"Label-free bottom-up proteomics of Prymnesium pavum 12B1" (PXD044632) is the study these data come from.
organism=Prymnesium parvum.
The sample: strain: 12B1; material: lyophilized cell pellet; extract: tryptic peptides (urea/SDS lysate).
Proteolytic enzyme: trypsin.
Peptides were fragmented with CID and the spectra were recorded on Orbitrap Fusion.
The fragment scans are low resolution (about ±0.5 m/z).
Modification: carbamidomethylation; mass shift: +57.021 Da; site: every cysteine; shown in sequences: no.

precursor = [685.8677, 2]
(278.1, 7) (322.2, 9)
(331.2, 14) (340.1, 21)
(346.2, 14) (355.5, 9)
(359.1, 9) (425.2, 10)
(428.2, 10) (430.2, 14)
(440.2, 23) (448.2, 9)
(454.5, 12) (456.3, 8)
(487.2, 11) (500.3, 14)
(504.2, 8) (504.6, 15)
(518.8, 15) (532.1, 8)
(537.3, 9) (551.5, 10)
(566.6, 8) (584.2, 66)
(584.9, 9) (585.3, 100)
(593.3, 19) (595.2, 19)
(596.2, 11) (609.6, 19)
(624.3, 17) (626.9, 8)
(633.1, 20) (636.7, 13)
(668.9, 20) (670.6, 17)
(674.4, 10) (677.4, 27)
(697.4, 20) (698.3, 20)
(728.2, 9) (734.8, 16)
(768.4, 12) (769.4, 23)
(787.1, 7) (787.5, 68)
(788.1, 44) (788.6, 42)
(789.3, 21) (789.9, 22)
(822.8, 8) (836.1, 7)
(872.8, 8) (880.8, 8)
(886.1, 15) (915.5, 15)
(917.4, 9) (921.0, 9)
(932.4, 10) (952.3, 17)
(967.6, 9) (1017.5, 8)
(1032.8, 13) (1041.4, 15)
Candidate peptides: {"LTGIAFALPFSSF": 0.99}
PTMs: none; Intensity explained: 32%; Neutral mass: 1369.721 Da
Explained peaks:
mz,ion
340.1,y3+
456.3,b5+
487.2,y4+
584.2,y5+
585.3,b6-H2O+
674.4,b7+
697.4,y6+
768.4,y7+
769.4,b8-H2O+
787.5,b8+
915.5,y8+